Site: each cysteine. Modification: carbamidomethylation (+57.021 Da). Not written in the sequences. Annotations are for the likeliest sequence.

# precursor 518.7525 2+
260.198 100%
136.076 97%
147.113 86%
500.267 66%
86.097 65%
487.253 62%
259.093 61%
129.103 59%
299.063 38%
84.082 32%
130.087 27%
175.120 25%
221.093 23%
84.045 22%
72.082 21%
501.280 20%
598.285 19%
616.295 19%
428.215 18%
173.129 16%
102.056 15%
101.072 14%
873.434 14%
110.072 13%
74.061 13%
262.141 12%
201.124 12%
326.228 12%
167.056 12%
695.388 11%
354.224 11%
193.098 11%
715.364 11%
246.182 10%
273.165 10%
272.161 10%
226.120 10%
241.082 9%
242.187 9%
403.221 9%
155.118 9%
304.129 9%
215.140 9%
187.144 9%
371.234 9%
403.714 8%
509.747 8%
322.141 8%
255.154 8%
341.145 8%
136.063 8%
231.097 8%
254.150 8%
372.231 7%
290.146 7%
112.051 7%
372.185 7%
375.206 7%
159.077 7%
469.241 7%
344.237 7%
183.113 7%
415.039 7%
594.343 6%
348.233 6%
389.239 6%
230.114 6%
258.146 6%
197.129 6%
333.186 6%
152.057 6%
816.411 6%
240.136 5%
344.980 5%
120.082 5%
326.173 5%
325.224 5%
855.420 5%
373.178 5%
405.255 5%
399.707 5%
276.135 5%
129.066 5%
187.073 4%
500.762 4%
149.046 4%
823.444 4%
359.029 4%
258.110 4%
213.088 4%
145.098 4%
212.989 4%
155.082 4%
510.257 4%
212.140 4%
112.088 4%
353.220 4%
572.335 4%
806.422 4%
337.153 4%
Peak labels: immonium V (72.082), immonium T (74.061), immonium E-H2O (84.045), immonium K-NH3 (84.082), immonium Q (101.072), immonium E (102.056), y1-H2O (129.103), y1-NH3 (130.087), immonium Y (136.076), y1 (147.113), a2 (193.098), b2 (221.093), internal GTV-H2O (240.136), internal GTV (258.146), y2 (262.141), b3-H2O (304.129), b3 (322.141), internal VEP (326.173), internal PQD (341.145), y3-H2O (372.185), y7-H2O²⁺ (399.707), y8-H2O²⁺ (428.215), y4-H2O (469.241), y4 (487.253), prec-H2O²⁺ (509.747), y5-H2O (598.285), y5 (616.295), y6 (715.364), y7 (816.411), y8-H2O (855.420), y8 (873.434)
Interpretation: YGTVEPQDK
Match confidence: high
Lower-ranked matches: none
Molecular formula: C45H69N11O17; Calculated mass: 1035.4873 Da; Error: +3.0 ppm; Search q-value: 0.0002; Protein match: Vacuolar protein sorting-associated protein 18 homolog (VPS18, Q9P253); Precursor neutral mass: 1035.490 Da; Residues whose order the peaks leave open: P6-Q7

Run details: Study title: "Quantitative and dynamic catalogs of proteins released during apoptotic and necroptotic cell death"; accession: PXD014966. Derived from Homo sapiens. Conditions of this sample: time: 1 h; method: label-free. Digested with trypsin. Fragmentation type: HCD.